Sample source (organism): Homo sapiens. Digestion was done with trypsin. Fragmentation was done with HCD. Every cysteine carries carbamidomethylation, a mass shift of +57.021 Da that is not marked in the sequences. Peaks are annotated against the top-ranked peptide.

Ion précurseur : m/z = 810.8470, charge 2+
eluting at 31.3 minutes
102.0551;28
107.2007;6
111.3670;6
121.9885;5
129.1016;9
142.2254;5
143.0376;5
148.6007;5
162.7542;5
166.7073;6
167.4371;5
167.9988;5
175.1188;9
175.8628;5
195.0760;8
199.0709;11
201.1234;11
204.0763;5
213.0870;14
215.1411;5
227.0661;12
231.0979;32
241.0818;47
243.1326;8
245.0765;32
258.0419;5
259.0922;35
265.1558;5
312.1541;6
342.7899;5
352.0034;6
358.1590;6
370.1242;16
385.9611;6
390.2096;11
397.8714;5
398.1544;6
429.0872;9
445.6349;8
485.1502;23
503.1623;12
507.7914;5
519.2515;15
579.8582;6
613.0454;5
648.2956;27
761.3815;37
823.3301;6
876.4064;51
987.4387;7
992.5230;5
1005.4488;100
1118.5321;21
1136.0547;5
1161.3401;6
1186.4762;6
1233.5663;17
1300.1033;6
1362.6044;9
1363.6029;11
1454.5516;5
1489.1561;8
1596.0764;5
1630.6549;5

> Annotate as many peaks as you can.
175.1188 [y1], 390.2096 [y3], 519.2515 [y4], 648.2956 [y5], 761.3815 [y6], 876.4064 [y7], 1005.4488 [y8], 1118.5321 [y9], 1233.5663 [y10], 1362.6044 [y11], 259.0922 [b2], 503.1623 [b4], 987.4387 [y8-H2O], 241.0818 [b2-H2O], 370.1242 [b3-H2O], 485.1502 [b4-H2O], 102.0551 [a1], 231.0979 [a2], 215.1411 [internal IE-CO], 227.0661 [internal ED-H2O], 243.1326 [internal IE], 245.0765 [internal ED], 358.1590 [internal EDI], 1363.6029 [y11 isotope]

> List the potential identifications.
EEEDIEDIEENTR
Confidence: near certain

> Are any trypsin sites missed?
Zero.